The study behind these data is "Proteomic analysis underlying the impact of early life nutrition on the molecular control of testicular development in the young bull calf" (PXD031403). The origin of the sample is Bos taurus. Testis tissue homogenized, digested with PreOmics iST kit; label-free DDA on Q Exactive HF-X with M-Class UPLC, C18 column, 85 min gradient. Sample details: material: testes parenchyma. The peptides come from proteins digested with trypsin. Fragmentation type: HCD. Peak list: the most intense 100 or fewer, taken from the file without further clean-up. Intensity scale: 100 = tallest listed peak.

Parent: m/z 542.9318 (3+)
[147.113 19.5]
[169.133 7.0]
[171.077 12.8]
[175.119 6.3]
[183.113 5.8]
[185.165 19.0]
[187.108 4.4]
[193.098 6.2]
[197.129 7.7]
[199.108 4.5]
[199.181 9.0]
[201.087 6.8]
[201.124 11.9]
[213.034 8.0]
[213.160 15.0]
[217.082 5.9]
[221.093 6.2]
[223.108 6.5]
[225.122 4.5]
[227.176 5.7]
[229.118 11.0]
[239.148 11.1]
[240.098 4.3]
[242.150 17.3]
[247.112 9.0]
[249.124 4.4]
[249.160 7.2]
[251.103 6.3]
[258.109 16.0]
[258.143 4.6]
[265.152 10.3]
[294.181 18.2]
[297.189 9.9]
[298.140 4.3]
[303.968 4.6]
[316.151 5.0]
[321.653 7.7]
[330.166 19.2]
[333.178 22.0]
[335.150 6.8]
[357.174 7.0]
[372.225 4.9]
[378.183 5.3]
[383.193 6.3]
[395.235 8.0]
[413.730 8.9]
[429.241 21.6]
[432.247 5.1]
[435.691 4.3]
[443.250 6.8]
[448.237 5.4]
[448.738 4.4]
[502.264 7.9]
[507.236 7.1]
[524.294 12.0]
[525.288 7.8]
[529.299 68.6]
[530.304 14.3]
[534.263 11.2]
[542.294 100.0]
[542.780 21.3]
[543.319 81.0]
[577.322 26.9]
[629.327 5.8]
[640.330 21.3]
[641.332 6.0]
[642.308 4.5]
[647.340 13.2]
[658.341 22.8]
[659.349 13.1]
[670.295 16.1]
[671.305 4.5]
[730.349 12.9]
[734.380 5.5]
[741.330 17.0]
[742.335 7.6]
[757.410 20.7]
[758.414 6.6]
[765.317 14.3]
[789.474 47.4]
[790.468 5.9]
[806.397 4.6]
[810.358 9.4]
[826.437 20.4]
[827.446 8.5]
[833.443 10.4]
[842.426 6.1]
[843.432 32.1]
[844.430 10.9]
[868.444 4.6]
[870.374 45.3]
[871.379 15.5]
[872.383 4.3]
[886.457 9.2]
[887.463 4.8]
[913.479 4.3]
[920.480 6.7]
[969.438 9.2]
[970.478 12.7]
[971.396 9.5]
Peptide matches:
1. GSGHPAYAEVEPVGEK 99%
Mods: none; Formula: C71H107N19O25; Monoisotopic mass: 1625.7686 Da; Protein match: Plexin domain containing 2 (PLXDC2, A0JN47); Residues: 507-522; Order not fixed by the main ion series: G1-A6, G14-E15
Interpreted peaks: y1 147.113 | y2-H2O 258.143 | y5++ 265.152 | y3-NH3 316.151 | y3 333.178 | internal EPVG 383.193 | y4 432.247 | b9++ 435.691 | b6 507.236 | y5 529.299 | y5 iso1 530.304 | y6-H2O 640.330 | y6-H2O iso1 641.332 | y6 658.341 | y6 iso1 659.349 | b7 670.295 | b8 741.330 | b8 iso1 742.335 | y7 757.410 | y7 iso1 758.414 | y8-H2O 868.444 | b9 870.374 | b9 iso1 871.379 | b9 iso2 872.383 | y8 886.457 | y8 iso1 887.463 | b10 969.438